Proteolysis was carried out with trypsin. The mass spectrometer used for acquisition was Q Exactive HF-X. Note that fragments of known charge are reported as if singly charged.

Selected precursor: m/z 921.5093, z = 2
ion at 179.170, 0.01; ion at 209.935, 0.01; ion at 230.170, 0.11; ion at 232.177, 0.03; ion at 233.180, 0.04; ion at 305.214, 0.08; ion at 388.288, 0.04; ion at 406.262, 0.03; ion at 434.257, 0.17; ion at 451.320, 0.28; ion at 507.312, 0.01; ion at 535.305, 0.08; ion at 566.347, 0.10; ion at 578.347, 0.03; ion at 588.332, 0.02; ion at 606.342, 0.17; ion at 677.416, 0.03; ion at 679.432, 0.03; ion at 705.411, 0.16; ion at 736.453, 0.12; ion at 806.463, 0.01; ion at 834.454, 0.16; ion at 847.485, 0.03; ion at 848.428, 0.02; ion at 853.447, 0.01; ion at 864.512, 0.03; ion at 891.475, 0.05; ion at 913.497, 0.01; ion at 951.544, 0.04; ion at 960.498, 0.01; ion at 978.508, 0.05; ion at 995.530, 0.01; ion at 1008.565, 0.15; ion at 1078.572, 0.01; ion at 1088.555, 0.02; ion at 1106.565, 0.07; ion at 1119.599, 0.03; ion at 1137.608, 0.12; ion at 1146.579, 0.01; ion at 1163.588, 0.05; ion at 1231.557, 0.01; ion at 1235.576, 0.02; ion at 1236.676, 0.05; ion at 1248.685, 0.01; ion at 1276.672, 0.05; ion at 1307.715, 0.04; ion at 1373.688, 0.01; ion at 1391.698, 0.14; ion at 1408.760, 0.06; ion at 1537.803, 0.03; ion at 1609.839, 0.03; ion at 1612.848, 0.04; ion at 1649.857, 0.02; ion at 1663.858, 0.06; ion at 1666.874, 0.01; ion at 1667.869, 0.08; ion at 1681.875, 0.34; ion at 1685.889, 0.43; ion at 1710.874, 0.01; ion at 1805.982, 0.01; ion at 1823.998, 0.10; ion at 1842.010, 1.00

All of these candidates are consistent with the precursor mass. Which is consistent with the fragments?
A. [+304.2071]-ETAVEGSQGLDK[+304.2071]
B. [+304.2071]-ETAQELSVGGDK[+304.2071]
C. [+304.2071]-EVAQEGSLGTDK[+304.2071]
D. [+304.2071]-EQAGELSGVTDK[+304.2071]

Which one? A, [+304.2071]-ETAVEGSQGLDK[+304.2071]. Matched b and y ions by option: 22 for A, 10 for B, 6 for C and 6 for D.

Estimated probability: 0.99
Marked peaks: 305.214 -> cleaved tag; 406.262 -> a1; 434.257 -> b1; 451.320 -> y1; 507.312 -> a2; 535.305 -> b2; 566.347 -> y2; 578.347 -> a3; 588.332 -> b3-18; 606.342 -> b3; 677.416 -> a4; 679.432 -> y3; 705.411 -> b4; 736.453 -> y4; 806.463 -> a5; 834.454 -> b5; 847.485 -> y5-17; 864.512 -> y5; 891.475 -> b6; 951.544 -> y6; 960.498 -> b7-18; 978.508 -> b7; 1008.565 -> y7; 1078.572 -> a8; 1088.555 -> b8-18; 1106.565 -> b8; 1119.599 -> y8-18; 1137.608 -> y8; 1163.588 -> b9; 1236.676 -> y9; 1276.672 -> b10; 1307.715 -> y10; 1373.688 -> b11-18; 1391.698 -> b11; 1408.760 -> y11; 1842.010 -> precursor